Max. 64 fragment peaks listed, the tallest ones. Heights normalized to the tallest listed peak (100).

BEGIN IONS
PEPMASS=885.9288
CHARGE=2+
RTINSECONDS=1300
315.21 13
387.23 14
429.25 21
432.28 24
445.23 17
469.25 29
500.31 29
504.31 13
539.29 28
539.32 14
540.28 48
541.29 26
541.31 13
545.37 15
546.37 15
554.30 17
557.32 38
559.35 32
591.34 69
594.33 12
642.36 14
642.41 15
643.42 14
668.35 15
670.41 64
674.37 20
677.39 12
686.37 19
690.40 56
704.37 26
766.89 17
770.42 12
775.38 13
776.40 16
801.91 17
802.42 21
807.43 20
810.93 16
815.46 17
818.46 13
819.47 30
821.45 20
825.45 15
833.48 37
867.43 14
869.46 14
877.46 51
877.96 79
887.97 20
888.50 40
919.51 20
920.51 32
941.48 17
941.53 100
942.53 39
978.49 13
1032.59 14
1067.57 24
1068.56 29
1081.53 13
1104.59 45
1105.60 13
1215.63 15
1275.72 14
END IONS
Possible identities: {"GTGVNGAFYDVVSDIEK": "99%"}
Theoretical neutral mass: 1769.8472 Da | Backbone bonds with an ion: 8 of 16 | From protein: Hexokinase-1 (HXK1, P04806) | Position in protein: 233-249 | Neutral mass: 1769.843 Da
Assignments:
* 591.34 = y5
* 690.40 = y6
* 540.28 = b7-NH3
* 557.32 = b7
* 469.25 = b6-NH3
* 539.29 = b7-H2O
* 704.37 = b8
* 1067.57 = y9
* 429.25 = b5
* 686.37 = b8-H2O
* 867.43 = b9
* 1081.53 = b11
* 504.31 = y4
* 315.21 = b4

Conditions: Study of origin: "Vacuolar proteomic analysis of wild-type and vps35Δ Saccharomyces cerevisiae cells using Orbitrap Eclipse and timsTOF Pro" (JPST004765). Source species: Saccharomyces cerevisiae. Sample conditions: strain: BY4741; material: isolated vacuoles; genotype: vps35 deletion; time: stationary phase. The proteins underwent trypsin digestion. Low-resolution MS/MS; allow 0.5 m/z on fragment masses.